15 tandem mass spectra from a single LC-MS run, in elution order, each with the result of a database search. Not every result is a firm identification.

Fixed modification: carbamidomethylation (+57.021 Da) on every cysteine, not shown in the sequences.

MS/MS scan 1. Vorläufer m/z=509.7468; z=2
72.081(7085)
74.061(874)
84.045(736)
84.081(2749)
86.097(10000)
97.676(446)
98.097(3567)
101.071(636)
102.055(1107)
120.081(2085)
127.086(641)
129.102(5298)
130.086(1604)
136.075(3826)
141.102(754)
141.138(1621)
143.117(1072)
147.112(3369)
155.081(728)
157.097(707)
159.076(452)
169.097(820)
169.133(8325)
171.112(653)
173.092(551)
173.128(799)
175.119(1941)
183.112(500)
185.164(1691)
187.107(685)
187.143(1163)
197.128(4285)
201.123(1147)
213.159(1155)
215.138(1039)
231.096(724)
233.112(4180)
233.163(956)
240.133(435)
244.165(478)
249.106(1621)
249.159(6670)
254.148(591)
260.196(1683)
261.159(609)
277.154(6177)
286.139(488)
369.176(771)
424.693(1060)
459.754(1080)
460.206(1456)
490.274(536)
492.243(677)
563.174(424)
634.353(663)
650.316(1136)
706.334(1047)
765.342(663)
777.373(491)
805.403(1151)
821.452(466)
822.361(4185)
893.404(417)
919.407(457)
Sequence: (+26.02)-VAGDCTELK
Probability correct: 0.80
Runners-up: anything else (0.20)
Measured neutral mass: 1017.479 Da
Annotation: imm V at 72.081 | imm T at 74.061 | imm E-H2O at 84.045 | imm K-NH3 at 84.081 | imm L/I at 86.097 | a1 at 98.097 | imm E at 102.055 | y1-H2O at 129.102 | y1-NH3 at 130.086 | y1 at 147.112 | a2 at 169.133 | b2 at 197.128 | int. TE at 231.096 | b3 at 254.148 | y2 at 260.196 | b4 at 369.176 | y5 at 650.316 | y6 at 765.342 | y7 at 822.361 | y8 at 893.404

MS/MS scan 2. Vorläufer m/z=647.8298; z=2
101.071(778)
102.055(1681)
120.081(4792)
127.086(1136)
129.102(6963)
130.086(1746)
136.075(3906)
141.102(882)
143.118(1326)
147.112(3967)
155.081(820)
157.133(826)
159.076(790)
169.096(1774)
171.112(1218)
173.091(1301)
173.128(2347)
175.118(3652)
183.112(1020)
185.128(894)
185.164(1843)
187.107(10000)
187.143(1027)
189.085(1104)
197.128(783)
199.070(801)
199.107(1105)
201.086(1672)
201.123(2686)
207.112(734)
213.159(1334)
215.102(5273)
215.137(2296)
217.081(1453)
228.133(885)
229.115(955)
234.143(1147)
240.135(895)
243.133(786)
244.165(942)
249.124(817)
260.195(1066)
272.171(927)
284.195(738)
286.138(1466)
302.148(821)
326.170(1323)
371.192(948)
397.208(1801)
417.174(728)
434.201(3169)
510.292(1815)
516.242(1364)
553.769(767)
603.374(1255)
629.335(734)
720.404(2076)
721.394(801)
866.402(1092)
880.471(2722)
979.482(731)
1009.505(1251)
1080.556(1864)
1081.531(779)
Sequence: DVAEGDVVIYSK
Probability correct: 0.99
Runners-up: none found
Molecular formula: C57H91N13O21 | Error: -0.2 ppm | Measured neutral mass: 1293.645 Da | Residues the ladder does not order: D1-V2, G5-V8
Annotation: imm E at 102.055 | y1-H2O at 129.102 | y1-NH3 at 130.086 | imm Y at 136.075 | y1 at 147.112 | a2 at 187.107 | b2 at 215.102 | y2 at 234.143 | b3 at 286.138 | int. GDVV at 371.192 | y3 at 397.208 | y4 at 510.292 | y8 at 880.471 | y9 at 1009.505 | y10 at 1080.556

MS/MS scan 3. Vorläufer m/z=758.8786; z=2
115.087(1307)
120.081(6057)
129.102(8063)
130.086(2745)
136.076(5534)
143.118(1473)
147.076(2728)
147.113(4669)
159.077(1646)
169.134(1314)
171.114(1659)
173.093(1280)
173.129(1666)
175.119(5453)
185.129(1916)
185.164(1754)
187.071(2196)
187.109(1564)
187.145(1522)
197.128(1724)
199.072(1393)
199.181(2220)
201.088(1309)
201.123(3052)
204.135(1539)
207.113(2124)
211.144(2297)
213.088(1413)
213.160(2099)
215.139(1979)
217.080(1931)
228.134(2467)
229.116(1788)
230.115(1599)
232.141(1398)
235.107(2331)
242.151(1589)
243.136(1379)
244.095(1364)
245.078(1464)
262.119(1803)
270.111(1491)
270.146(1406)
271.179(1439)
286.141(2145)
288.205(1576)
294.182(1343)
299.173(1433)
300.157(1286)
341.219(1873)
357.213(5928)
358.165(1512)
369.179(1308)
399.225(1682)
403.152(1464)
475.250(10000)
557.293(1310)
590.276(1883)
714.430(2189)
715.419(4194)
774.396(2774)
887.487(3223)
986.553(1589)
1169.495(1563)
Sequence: TQ(+0.98)GN(+0.98)QVLALDPSSGK
Probability correct: 0.55
Runners-up: TQGN(+0.98)Q(+0.98)VLALDPSSGK (0.30); TQ(+0.98)GNQ(+0.98)VLALDPSSGK (0.05)
Positional isomers that this scan does not fully resolve.
Measured neutral mass: 1515.743 Da
Annotation for the first candidate: y1-H2O at 129.102 | y1-NH3 at 130.086 | y1 at 147.113 | y2-NH3 at 187.109 | y2 at 204.135 | b2-H2O at 213.088 | b3-H2O at 270.111 | int. ALD at 300.157 | int. QVL at 341.219 | b4 at 403.152 | y5 at 475.250 | y6 at 590.276 | y8 at 774.396 | y9 at 887.487 | y10 at 986.553

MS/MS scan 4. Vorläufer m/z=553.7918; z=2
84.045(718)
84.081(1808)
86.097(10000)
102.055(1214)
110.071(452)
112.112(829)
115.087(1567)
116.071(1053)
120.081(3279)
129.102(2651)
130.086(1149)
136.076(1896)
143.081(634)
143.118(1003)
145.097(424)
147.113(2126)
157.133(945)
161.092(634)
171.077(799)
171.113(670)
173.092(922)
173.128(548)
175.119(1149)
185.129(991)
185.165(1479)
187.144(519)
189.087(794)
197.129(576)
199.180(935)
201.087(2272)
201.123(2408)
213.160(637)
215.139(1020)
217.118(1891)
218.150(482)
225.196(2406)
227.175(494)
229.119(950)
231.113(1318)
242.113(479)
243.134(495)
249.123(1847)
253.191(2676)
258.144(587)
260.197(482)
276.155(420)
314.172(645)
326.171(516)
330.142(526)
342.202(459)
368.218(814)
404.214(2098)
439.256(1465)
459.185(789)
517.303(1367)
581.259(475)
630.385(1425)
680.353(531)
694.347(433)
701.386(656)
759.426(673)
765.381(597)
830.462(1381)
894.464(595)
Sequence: Q(+0.98)FAELIGAEK
Probability correct: 0.95
Runners-up: none found
Molecular formula: C50H79N11O17 | Error: +3.2 ppm | Measured neutral mass: 1105.569 Da | Residues the ladder does not order: Q1-F2, G7-A8
Annotation: imm E-H2O at 84.045 | imm K-NH3 at 84.081 | imm L/I at 86.097 | a1 at 102.055 | imm F at 120.081 | y1-H2O at 129.102 | y1-NH3 at 130.086 | y1 at 147.113 | a2 at 249.123 | y2-H2O at 258.144 | y2 at 276.155 | int. AEL at 314.172 | b3-H2O at 330.142 | y4 at 404.214 | b4-H2O at 459.185 | y5 at 517.303 | y6 at 630.385 | y7 at 759.426 | y8 at 830.462

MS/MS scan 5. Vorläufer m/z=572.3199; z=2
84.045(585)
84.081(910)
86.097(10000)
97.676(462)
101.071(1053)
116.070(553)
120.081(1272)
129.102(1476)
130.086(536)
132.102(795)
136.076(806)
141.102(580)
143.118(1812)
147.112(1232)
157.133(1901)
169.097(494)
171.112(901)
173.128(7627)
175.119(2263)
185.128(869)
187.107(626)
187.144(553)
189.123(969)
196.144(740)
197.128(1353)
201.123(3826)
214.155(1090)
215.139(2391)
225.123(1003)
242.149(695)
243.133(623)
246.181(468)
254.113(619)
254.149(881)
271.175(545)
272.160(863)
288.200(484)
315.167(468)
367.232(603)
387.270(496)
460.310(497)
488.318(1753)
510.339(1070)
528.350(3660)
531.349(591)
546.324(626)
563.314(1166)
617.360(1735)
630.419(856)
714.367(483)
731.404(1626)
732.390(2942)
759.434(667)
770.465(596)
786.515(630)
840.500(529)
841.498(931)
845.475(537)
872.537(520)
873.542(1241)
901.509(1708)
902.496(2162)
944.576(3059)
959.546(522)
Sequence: QLGLN(+0.98)ETVLR
Probability correct: 0.60
Runners-up: Q(+0.98)LGLNETVLR (0.35)
Positional isomers that this scan does not fully resolve.
Measured neutral mass: 1142.625 Da
Annotation for the first candidate: imm E-H2O at 84.045 | imm L/I at 86.097 | a1 at 101.071 | y1 at 175.119 | a2 at 214.155 | b2-NH3 at 225.123 | b2 at 242.149 | a3 at 271.175 | y2 at 288.200 | y3 at 387.270 | y4 at 488.318 | prec-H2O^2+ at 563.314 | y5 at 617.360 | y6 at 732.390 | y7 at 845.475 | y8 at 902.496

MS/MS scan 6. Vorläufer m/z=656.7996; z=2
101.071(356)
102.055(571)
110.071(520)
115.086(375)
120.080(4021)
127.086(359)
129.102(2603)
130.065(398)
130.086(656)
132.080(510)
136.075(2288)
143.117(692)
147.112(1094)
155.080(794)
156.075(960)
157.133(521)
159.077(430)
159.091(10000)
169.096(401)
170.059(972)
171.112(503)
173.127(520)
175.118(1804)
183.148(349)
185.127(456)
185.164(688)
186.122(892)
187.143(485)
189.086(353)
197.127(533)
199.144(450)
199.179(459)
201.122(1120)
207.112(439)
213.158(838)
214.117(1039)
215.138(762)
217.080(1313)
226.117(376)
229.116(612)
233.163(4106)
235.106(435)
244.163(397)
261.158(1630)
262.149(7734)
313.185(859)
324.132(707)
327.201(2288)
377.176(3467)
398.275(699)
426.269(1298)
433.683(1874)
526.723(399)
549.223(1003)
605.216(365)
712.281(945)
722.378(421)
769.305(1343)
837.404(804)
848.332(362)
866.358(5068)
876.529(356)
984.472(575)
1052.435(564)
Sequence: FIWPGYGDN(+0.98)SR
Probability correct: 0.99
Runners-up: none found
Molecular formula: C61H81N15O18 | Error: -2.9 ppm | Measured neutral mass: 1311.585 Da | Residues the ladder does not order: F1-I2, G7-D8
Annotation: imm F at 120.080 | int. PG-CO at 127.086 | imm Y at 136.075 | int. PG at 155.080 | imm W at 159.091 | y1 at 175.118 | a2 at 233.163 | b2 at 261.158 | y2 at 262.149 | y3 at 377.176 | y8^2+ at 433.683 | y9^2+ at 526.723 | y5 at 549.223 | int. PGYGDN(+0.98) at 605.216 | y6 at 712.281 | y7 at 769.305 | y8 at 866.358 | y9 at 1052.435

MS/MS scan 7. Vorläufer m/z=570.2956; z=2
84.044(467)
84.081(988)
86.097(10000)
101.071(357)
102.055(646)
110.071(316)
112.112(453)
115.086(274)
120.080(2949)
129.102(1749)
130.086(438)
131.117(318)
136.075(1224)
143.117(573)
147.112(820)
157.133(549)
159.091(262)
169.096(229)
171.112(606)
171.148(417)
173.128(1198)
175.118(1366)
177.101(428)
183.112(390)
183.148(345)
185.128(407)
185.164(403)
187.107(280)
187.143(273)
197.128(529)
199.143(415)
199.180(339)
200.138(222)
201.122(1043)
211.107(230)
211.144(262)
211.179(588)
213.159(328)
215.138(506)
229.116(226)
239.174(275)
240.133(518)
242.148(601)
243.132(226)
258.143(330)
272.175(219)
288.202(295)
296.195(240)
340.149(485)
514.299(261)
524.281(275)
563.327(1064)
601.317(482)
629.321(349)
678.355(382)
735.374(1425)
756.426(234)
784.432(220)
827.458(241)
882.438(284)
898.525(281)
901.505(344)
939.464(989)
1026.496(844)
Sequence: ISGFGN(+0.98)FQLR
Probability correct: 0.50
Runners-up: LSGFGN(+0.98)FQLR (0.50)
I/L variants: identical fragment masses.
Measured neutral mass: 1138.577 Da
Annotation for the first candidate: imm Q-NH3 at 84.044 | imm L/I at 86.097 | imm Q at 101.071 | imm F at 120.080 | a2 at 173.128 | y1 at 175.118 | b2-H2O at 183.112 | b2 at 201.122 | b3-H2O at 240.133 | int. QL at 242.148 | b3 at 258.143 | y2 at 288.202 | y4 at 563.327 | y5 at 678.355 | y6 at 735.374 | y7 at 882.438 | y8 at 939.464 | y9 at 1026.496

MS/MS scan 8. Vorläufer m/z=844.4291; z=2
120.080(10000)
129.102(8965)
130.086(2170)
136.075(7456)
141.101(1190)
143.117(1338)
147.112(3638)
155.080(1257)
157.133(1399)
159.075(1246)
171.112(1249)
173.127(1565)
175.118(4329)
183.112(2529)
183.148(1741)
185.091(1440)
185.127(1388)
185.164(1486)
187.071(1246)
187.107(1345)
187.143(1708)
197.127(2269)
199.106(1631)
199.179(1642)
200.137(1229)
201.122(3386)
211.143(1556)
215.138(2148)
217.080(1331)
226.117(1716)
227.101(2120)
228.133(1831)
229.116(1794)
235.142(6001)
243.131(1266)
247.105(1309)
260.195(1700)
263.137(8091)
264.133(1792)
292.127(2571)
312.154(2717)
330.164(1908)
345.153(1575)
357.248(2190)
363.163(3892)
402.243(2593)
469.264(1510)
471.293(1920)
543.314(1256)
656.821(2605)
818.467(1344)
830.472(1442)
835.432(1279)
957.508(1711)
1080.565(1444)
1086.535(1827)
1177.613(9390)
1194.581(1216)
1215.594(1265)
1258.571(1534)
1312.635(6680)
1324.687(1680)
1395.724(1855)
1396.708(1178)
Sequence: QYAFPSYTLVDVGAR with an M+1 precursor
Probability correct: 0.99
Runners-up: none found
Molecular formula: C78H115N19O23 | Measured neutral mass: 1686.844 Da (M+1 peak) | Residues the ladder does not order: Q1-Y2, S6-Y7, T8-D11, V12-A14
Annotation: imm F at 120.080 | imm Y at 136.075 | y1 at 175.118 | int. VGA at 228.133 | a2 at 264.133 | b2 at 292.127 | b3-H2O at 345.153 | b3 at 363.163 | y4 at 402.243 | y8 at 830.472 | y10 at 1080.565 | y11 at 1177.613 | y12 at 1324.687 | y13 at 1395.724

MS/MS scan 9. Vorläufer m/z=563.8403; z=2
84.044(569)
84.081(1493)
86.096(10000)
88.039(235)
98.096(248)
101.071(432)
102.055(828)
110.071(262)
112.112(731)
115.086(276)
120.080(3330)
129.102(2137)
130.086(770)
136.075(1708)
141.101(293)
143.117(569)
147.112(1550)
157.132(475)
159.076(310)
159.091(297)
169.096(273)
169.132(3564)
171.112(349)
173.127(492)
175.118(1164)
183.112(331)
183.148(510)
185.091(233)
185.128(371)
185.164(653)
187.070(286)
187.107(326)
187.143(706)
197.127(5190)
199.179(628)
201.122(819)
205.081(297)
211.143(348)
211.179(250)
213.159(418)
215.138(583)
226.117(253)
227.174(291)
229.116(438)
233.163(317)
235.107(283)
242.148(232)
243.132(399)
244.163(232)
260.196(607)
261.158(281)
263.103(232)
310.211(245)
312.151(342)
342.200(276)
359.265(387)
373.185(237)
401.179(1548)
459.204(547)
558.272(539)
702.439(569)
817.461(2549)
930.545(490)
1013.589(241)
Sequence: (+26.02)-LGIDTLEVLK
Probability correct: 0.75
Runners-up: anything else (0.25)
Measured neutral mass: 1125.666 Da
Annotation: imm E-H2O at 84.044 | imm K-NH3 at 84.081 | imm L/I at 86.096 | imm D at 88.039 | imm E at 102.055 | a1 at 112.112 | y1-H2O at 129.102 | y1-NH3 at 130.086 | int. GI-CO at 143.117 | y1 at 147.112 | a2 at 169.132 | int. GI at 171.112 | int. VL-CO at 185.164 | int. TL-CO at 187.143 | b2 at 197.127 | int. ID-CO at 201.122 | int. VL at 213.159 | int. TL at 215.138 | int. ID at 229.116 | int. LE at 243.132 | y2 at 260.196 | b3 at 310.211 | int. LEV at 342.200 | y3 at 359.265 | int. DTLE at 459.204 | y6 at 702.439 | y7 at 817.461 | y8 at 930.545

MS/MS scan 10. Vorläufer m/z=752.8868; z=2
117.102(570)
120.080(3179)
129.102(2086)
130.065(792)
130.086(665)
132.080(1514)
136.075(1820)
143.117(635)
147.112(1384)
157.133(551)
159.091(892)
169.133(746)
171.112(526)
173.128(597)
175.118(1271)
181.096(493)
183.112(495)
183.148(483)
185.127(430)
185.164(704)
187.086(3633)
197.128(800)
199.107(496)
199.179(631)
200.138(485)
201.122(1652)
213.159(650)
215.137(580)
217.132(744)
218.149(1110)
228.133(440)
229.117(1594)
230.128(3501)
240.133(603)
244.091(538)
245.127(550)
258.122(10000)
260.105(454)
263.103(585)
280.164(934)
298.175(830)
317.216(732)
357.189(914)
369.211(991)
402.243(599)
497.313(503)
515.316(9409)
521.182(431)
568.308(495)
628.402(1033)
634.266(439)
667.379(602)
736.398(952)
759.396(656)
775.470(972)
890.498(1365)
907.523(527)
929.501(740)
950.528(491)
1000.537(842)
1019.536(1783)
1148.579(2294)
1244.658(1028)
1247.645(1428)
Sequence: unassigned
Measured neutral mass: 1503.759 Da

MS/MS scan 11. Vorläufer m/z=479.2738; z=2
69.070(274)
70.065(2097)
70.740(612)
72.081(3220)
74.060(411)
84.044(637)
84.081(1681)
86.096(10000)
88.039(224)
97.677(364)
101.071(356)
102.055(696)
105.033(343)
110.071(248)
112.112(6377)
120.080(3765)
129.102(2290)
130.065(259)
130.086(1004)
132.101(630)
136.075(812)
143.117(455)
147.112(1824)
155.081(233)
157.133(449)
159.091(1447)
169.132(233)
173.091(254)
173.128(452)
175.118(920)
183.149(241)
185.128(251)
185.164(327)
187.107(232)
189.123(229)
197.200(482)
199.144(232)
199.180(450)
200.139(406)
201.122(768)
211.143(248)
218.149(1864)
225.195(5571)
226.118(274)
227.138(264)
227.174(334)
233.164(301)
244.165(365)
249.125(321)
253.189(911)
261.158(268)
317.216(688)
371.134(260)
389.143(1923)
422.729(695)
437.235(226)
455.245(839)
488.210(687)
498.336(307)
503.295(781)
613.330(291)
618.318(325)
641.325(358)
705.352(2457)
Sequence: (+26.02)-LLSDWVAK
Probability correct: 0.90
Runners-up: none found
Error: -0.1 ppm | Measured neutral mass: 956.533 Da | Residues the ladder does not order: L1-L2
Annotation: imm V at 72.081 | imm K-NH3 at 84.081 | imm L/I at 86.096 | imm D at 88.039 | a1 at 112.112 | y1-H2O at 129.102 | y1-NH3 at 130.086 | y1 at 147.112 | imm W at 159.091 | y2-H2O at 200.139 | y2-NH3 at 201.122 | y2 at 218.149 | a2 at 225.195 | b2 at 253.189 | y3 at 317.216 | int. SDW-H2O at 371.134 | int. SDW at 389.143 | b4-H2O at 437.235 | b4 at 455.245 | int. SDWV at 488.210 | y4 at 503.295 | a5 at 613.330 | y5 at 618.318 | b5 at 641.325 | y6 at 705.352

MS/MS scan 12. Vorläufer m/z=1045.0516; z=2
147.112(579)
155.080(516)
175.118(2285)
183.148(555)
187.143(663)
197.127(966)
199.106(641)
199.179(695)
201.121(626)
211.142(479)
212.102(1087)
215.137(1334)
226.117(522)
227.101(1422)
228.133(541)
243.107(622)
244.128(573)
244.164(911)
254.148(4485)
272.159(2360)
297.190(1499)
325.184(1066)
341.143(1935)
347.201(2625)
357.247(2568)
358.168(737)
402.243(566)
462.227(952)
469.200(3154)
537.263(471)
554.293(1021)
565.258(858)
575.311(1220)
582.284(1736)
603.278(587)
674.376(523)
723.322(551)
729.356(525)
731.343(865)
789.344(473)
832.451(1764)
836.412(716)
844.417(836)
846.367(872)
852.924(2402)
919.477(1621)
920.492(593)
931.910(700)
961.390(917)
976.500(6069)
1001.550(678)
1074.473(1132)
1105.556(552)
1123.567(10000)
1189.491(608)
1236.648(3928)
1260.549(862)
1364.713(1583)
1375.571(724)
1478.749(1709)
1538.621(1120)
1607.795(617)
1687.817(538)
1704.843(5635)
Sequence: unassigned
Measured neutral mass: 2088.089 Da

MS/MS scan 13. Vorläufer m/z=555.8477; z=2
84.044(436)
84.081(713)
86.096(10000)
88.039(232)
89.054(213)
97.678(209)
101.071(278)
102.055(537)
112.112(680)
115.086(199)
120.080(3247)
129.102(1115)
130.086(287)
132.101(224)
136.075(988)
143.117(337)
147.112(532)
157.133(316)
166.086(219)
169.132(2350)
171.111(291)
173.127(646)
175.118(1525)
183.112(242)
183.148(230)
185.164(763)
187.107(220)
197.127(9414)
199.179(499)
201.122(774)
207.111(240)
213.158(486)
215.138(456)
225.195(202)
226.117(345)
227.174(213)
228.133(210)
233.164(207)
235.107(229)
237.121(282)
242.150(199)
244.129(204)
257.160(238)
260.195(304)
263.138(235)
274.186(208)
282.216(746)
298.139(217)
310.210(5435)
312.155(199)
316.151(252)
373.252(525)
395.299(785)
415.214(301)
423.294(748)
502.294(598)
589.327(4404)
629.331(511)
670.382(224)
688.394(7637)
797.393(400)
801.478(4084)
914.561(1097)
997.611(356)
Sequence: (+26.02)-LGLIVSEVVR
Probability correct: 0.85
Runners-up: anything else (0.15)
Error: +0.0 ppm | Measured neutral mass: 1109.681 Da | Residues the ladder does not order: L1-G2
Annotation: imm E-H2O at 84.044 | imm L/I at 86.096 | imm E at 102.055 | a1 at 112.112 | int. GL-CO at 143.117 | a2 at 169.132 | int. GL at 171.111 | y1 at 175.118 | int. IV-CO at 185.164 | int. VS at 187.107 | b2 at 197.127 | int. LI-CO at 199.179 | int. IV at 213.158 | int. LI at 227.174 | y2-NH3 at 257.160 | y2 at 274.186 | a3 at 282.216 | int. VSE-H2O at 298.139 | b3 at 310.210 | int. VSE at 316.151 | y3 at 373.252 | a4 at 395.299 | int. VSEV at 415.214 | b4 at 423.294 | y4 at 502.294 | y5 at 589.327 | y6-H2O at 670.382 | y6 at 688.394 | y7 at 801.478 | y8 at 914.561

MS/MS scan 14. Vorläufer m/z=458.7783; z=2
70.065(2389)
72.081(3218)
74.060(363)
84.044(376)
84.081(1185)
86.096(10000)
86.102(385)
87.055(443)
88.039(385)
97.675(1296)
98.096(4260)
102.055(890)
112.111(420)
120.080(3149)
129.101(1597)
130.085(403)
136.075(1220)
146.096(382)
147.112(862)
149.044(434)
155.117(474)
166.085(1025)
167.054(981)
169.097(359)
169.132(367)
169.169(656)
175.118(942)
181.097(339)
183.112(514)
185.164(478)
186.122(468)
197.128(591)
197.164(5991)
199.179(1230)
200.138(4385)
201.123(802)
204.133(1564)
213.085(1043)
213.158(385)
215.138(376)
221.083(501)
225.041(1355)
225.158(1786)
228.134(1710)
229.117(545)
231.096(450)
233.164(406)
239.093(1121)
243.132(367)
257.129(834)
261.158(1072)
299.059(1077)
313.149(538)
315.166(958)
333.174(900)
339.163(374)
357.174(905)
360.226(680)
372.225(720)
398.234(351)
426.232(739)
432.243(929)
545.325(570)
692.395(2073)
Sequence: (+26.02)-VVFLVEGK
Probability correct: 0.85
Runners-up: anything else (0.15)
Error: -1.0 ppm | Measured neutral mass: 915.542 Da | Residues the ladder does not order: V1-V2
Annotation: imm V at 72.081 | imm E-H2O at 84.044 | imm K-NH3 at 84.081 | imm L/I at 86.096 | a1 at 98.096 | imm E at 102.055 | imm F at 120.080 | y1-H2O at 129.101 | y1-NH3 at 130.085 | y1 at 147.112 | int. LV-CO at 185.164 | y2-H2O at 186.122 | a2 at 197.164 | int. VE-CO at 201.123 | y2 at 204.133 | int. LV at 213.158 | b2 at 225.158 | int. VE at 229.117 | int. FL-CO at 233.164 | int. FL at 261.158 | y3-H2O at 315.166 | y3 at 333.174 | int. VFL at 360.226 | b3 at 372.225 | y4 at 432.243 | y5 at 545.325 | y6 at 692.395

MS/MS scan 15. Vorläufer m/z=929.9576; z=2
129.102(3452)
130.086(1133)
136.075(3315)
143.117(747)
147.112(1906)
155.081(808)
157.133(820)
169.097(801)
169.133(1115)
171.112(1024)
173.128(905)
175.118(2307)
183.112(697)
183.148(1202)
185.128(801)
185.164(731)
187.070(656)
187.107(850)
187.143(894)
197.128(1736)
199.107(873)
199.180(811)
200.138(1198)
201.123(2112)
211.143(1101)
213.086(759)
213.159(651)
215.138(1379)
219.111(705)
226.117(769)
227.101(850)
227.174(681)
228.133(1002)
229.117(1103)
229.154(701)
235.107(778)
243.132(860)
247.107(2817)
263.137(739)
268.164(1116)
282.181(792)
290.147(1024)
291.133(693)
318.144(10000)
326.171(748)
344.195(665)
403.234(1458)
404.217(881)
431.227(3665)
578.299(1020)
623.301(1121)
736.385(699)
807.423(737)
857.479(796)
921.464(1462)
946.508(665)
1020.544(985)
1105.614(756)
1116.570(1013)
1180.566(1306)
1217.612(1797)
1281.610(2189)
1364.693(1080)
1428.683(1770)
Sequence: (+26.02)-YGALFTCVNALTM(+15.99)EVK
Probability correct: 0.90
Runners-up: none found
Error: +0.1 ppm | Measured neutral mass: 1857.901 Da | Residues the ladder does not order: Y1-G2, T12-V15
Annotation: y1-H2O at 129.102 | y1-NH3 at 130.086 | imm Y at 136.075 | y1 at 147.112 | int. AL-CO at 157.133 | int. AL at 185.128 | int. LT-CO at 187.143 | int. LT-H2O at 197.128 | int. EV-CO at 201.123 | int. LT at 215.138 | a2 at 219.111 | int. EV at 229.117 | y2-NH3 at 229.154 | b2 at 247.107 | a3 at 290.147 | b3 at 318.144 | a4 at 403.234 | b4 at 431.227 | b5 at 578.299 | y5 at 623.301 | y6 at 736.385 | y7 at 807.423 | y8 at 921.464 | y9 at 1020.544 | y10-CH4SO at 1116.570 | y10 at 1180.566 | y11-CH4SO at 1217.612 | y11 at 1281.610 | y12 at 1428.683

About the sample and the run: The proteins underwent trypsin digestion. Precursors were fragmented using HCD; instrument: Q Exactive Plus.